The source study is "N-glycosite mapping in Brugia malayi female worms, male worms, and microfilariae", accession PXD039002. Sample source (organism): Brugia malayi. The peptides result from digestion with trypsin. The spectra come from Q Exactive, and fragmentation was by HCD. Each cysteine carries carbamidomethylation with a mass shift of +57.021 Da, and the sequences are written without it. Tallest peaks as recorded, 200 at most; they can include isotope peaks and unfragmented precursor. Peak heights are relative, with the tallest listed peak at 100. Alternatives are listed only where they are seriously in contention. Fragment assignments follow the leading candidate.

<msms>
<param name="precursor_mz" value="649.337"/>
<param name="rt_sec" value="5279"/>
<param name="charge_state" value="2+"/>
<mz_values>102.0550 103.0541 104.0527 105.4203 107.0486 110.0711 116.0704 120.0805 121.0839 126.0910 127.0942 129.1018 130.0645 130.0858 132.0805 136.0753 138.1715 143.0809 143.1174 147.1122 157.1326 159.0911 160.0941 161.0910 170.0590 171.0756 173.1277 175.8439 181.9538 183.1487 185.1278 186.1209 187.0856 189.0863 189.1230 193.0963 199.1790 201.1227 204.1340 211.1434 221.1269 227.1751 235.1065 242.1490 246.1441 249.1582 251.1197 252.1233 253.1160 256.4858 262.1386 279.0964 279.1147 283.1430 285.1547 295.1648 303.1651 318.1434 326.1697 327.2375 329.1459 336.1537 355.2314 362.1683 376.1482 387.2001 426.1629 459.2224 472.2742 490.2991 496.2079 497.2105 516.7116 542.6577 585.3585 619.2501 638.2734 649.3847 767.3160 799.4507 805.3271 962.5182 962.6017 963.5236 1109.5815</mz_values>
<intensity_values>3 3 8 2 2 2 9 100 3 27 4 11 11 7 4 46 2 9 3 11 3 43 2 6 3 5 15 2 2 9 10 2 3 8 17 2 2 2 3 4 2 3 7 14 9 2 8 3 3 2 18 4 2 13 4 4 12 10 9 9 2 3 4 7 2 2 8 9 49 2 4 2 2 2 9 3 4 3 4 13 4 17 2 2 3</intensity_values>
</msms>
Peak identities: 147.1122 -> y1, 262.1386 -> y2, 472.2742 -> y4, 585.3585 -> y5, 799.4507 -> y7, 962.5182 -> y8, 1109.5815 -> y9, 189.0863 -> b2, 336.1537 -> b3, 129.1018 -> y1-H2O, 130.0858 -> y1-NH3, 171.0756 -> b2-H2O, 318.1434 -> b3-H2O, 161.0910 -> a2, 183.1487 -> internal-IP-CO, 211.1434 -> internal-IP, 279.0964 -> internal-YD, 326.1697 -> internal-PLD, 426.1629 -> internal-FYD, 120.0805 -> immonium F, 136.0753 -> immonium Y, 121.0839 -> immonium F isotope, 963.5236 -> y8 isotope
What it could be:
#1 STFYDVIPLDK (confident)
Modified residues: none
Calculated monoisotopic mass: 1296.6602 Da
Cleavages seen: 7 of 10
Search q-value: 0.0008
Protein: Bm7726 (Bm7726, A0A0H5RZC7)
Residues: 244-254
Organism: Brugia malayi
Termini: one end was not made by the enzyme
Stretches of unproven order: S1-T2, D5-V6, P8-L9